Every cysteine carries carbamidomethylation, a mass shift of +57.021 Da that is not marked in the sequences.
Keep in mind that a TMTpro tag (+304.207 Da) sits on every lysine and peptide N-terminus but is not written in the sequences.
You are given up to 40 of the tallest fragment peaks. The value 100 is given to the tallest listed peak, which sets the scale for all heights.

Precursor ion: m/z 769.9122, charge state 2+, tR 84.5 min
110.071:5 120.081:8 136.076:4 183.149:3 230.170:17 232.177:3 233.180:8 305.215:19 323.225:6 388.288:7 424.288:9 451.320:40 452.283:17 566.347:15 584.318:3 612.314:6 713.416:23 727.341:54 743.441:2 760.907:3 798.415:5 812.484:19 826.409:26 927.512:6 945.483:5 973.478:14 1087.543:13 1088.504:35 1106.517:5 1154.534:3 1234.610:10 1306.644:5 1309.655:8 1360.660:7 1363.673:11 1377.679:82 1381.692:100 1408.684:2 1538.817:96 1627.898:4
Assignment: FCDVFDK
Est. probability: 0.99
Other possibilities: none in contention
Precursor mass error: +0.2 ppm; Bond coverage: 6 of 6; Neutral mass: 1537.810 Da
Assignments: 120.081 imm F, 305.215 whole tag, 424.288 a1, 451.320 y1, 452.283 b1, 566.347 y2, 584.318 a2, 612.314 b2, 713.416 y3, 727.341 b3, 760.907 p-H2O^2, 798.415 a4, 812.484 y4, 826.409 b4, 927.512 y5, 945.483 a5, 973.478 b5, 1087.543 y6, 1088.504 b6, 1538.817 p

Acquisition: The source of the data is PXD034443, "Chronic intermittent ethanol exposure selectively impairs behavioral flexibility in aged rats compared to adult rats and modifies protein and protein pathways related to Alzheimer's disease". The material is from Rattus norvegicus. The sample: material: hippocampus; time: young adult (8 weeks old at start); tmt mix: ethanol gavage and water gavage rats; fraction: 7. The proteins had been digested by trypsin. The mass spectrometer used for acquisition was Q Exactive HF.